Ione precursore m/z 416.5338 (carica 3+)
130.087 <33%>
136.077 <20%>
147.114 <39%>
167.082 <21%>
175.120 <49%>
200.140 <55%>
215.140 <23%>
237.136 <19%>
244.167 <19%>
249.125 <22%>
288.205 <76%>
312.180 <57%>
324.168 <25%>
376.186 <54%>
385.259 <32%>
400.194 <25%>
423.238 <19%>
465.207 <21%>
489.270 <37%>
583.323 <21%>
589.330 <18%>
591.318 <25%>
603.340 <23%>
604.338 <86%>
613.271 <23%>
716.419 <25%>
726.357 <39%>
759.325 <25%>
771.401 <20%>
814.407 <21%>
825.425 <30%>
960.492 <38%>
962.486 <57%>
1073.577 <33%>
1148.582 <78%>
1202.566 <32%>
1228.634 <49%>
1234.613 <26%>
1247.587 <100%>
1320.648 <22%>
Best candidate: C[+57.0215]KH[+57.0215]FELGGDK
P(correct): 0.15
Also possible: C[+57.0215]K[+57.0215]HFELGGDK (prob. 0.15); none of these (prob. 0.70)
Fragment matches, assuming the first:
  147.114 y1
  376.186 y4
  489.270 y5
  759.325 b5
  130.087 y1-NH3
  465.207 b3-H2O
  1247.587 precursor

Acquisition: The sample material stems from Homo sapiens. The proteins underwent trypsin digestion. Measurements were performed with Orbitrap Exploris 480 as the instrument. Note that fragments of known charge are reported as if singly charged.